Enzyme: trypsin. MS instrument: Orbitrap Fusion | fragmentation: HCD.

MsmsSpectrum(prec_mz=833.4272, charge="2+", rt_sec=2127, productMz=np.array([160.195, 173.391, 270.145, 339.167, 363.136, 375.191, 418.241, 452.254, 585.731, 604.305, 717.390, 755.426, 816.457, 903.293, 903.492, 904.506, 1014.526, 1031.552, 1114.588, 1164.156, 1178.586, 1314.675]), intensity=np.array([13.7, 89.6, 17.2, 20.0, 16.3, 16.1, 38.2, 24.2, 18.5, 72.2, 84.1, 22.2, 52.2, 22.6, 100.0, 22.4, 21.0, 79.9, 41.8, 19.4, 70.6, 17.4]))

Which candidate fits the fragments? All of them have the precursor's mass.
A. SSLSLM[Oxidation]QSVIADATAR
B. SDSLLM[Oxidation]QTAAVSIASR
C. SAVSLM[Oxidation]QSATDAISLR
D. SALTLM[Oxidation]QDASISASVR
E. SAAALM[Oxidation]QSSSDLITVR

A - SSLSLM[Oxidation]QSVIADATAR. Matches (b and y ions) = 9 for A, 0 for B, 0 for C, 0 for D and 0 for E.

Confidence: 99%
Fragment annotation:
| m/z | ion |
|---|---|
| 418.241 | y4 |
| 604.305 | y6 +AD |
| 717.390 | y7 +I |
| 816.457 | y8 +V |
| 903.492 | y9 +S |
| 452.254 | y9^2 |
| 1031.552 | y10 +Q |
| 1178.586 | y11 +M[Oxidation] |
| 375.191 | b4 |
| 1014.526 | y10-NH3 |
| 1114.588 | y11-CH4SO |
| 270.145 | b3-H2O |
| 363.136 | M[Oxidation]QS internal |